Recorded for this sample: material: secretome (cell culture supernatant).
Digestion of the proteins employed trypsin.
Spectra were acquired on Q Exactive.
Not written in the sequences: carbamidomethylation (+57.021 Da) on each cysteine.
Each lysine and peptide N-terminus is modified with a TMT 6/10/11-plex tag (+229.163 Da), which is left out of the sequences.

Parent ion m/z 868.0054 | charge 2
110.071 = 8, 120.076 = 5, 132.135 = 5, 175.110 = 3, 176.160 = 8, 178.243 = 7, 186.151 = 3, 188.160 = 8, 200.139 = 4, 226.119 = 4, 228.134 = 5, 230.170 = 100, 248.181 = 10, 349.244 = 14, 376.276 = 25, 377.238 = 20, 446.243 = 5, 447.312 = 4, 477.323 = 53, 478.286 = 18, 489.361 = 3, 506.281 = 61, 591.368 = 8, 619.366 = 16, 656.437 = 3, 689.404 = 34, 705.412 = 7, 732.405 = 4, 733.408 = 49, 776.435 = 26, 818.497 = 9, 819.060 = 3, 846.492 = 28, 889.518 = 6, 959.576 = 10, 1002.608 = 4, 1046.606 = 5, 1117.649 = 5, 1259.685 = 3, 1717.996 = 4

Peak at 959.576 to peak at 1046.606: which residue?
Gap of 87.030 observed, consistent with residue mass 87.032 for serine (S).

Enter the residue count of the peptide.
11 residues in total.

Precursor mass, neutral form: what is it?
(m/z − 1.00728) × 2 = 1733.996 Da.

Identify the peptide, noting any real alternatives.
FEINLISPDTK - very strong, 99%

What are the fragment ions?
{"200.139": "int. IN-CO", "228.134": "int. IN", "230.170": "tag ion", "349.244": "a1", "376.276": "y1", "377.238": "b1", "477.323": "y2", "478.286": "a2", "506.281": "b2", "591.368": "a3", "619.366": "b3", "689.404": "y4", "705.412": "a4", "733.408": "b4", "776.435": "y5", "818.497": "a5", "846.492": "b5", "889.518": "y6", "959.576": "b6", "1002.608": "y7", "1046.606": "b7"}

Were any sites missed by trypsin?
Missed sites: 0.

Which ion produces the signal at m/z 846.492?
m/z 846.492: b5, the first 5 residues (FEINL), charge 1+.

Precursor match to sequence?
The error is -0.4 ppm, given a calculated m/z of 868.0057.

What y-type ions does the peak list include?
y1, y2, y4, y5, y6 and y7.